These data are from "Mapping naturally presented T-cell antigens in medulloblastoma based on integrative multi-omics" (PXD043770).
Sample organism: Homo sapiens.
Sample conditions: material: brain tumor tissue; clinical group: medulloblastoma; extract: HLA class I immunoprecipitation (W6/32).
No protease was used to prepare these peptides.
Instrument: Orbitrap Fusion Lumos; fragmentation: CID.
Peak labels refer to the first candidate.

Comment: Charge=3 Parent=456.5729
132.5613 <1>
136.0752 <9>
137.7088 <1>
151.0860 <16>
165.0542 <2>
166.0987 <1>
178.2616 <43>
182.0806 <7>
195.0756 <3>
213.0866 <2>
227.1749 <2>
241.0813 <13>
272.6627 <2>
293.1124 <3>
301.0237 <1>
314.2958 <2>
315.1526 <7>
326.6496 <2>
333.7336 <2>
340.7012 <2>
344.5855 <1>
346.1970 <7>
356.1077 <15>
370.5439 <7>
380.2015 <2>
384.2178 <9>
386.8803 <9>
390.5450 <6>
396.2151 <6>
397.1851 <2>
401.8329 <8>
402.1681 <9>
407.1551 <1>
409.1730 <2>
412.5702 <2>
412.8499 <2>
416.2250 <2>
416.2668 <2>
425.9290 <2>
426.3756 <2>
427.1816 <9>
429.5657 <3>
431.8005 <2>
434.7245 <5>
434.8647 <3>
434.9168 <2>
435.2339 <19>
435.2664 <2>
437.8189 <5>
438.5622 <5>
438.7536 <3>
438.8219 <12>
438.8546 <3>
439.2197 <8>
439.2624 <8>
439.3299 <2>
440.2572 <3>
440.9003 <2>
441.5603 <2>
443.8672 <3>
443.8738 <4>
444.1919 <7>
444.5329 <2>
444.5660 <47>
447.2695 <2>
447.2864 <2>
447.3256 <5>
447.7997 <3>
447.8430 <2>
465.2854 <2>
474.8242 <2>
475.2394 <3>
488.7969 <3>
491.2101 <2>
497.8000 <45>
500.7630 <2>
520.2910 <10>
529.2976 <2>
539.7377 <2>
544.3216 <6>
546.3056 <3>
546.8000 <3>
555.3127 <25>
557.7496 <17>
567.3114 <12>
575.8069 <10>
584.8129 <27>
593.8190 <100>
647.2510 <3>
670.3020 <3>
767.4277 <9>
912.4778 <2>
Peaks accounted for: 182.0806 [y1] | 439.2197 [y3] | 567.3114 [y4] | 340.7012 [y5++] | 767.4277 [y6] | 384.2178 [y6++] | 497.8000 [y8++] | 555.3127 [y9++] | 370.5439 [y9+++] | 529.2976 [b9++] | 593.8190 [b10++] | 293.1124 [y2-H2O] | 439.2624 [y7-H2O++] | 488.7969 [y8-H2O++] | 546.3056 [y9-H2O++] | 546.8000 [y9-NH3++] | 241.0813 [b2-H2O] | 356.1077 [b3-H2O] | 670.3020 [b6-H2O] | 520.2910 [b9-H2O++] | 584.8129 [b10-H2O++] | 136.0752 [immonium Y]
Suggested sequence: EEDVKSLKKEY
Posterior probability: 0.99
Chemical formula: C60H98N14O22; Calculated mass: 1366.6980 Da; Precursor mass error: -0.8 ppm; Intensity explained: 47%; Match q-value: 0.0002; From protein: Receptor-interacting serine/threonine-protein kinase 1 (RIPK1, Q13546); Residues: 298-308; Species: Homo sapiens; Neutral mass: 1366.697 Da; Order taken from the database: V4-K5